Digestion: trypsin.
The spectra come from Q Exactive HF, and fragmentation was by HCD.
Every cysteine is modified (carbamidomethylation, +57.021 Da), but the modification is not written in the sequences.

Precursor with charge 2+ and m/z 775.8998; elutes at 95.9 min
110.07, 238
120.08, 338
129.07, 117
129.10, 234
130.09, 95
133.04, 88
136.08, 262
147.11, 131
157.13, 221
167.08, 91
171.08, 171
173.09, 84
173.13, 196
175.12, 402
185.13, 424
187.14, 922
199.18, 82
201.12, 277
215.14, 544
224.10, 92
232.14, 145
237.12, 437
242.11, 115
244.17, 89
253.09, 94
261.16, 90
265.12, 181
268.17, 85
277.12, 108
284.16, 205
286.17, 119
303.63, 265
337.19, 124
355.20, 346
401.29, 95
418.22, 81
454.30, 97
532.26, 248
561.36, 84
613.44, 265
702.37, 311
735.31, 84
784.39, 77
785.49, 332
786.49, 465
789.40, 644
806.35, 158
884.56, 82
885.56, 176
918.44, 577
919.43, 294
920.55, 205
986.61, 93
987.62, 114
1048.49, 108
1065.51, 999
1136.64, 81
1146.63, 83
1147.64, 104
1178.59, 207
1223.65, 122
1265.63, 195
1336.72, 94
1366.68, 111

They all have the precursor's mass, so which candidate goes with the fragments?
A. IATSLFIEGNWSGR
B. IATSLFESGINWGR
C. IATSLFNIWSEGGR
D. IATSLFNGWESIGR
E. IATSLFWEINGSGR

Option B: IATSLFESGINWGR.

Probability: 99%
Annotated peaks: 175.12: y1; 232.14: y2; 418.22: y3; 532.26: y4; 702.37: y6; 789.40: y7; 918.44: y8; 1065.51: y9; 1178.59: y10; 1265.63: y11; 1366.68: y12; 185.13: b2; 286.17: b3; 1048.49: y9-NH3; 268.17: b3-H2O; 355.20: b4-H2O; 157.13: a2; 120.08: F immonium